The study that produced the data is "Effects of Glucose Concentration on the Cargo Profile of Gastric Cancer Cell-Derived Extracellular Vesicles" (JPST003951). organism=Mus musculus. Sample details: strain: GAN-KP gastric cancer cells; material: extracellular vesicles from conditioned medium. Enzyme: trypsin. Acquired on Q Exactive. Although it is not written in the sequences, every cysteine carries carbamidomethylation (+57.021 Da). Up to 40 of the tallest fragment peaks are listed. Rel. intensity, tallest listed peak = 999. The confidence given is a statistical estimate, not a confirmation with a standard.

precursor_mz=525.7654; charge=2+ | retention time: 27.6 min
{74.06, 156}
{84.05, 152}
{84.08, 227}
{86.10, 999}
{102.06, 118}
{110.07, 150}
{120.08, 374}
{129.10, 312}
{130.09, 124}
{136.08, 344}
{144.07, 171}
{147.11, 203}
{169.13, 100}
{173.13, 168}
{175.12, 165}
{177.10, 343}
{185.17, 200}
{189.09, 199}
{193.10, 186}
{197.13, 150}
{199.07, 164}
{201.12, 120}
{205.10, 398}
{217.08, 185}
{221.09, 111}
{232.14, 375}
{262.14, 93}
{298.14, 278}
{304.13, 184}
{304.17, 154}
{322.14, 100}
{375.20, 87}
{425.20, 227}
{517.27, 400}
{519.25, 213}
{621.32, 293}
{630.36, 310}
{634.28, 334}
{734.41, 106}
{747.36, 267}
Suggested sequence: GFVLDATDGR
Posterior probability: 99%
PTMs: none
Elemental formula: C45H71N13O16
Calculated mass: 1049.5142 Da
Precursor mass error: +2.0 ppm
Cleavages seen: 6 of 9
Protein's organism: Mus musculus
Stretches of unproven order: G1-F2, A6-D8
Ions assigned:
  175.12 y1 +R
  232.14 y2 +G
  519.25 y5 +ATD
  634.28 y6 +D
  747.36 y7 +L
  205.10 b2 +GF
  304.17 b3 +V
  177.10 a2
  74.06 T immonium
  86.10 L/I immonium
  120.08 F immonium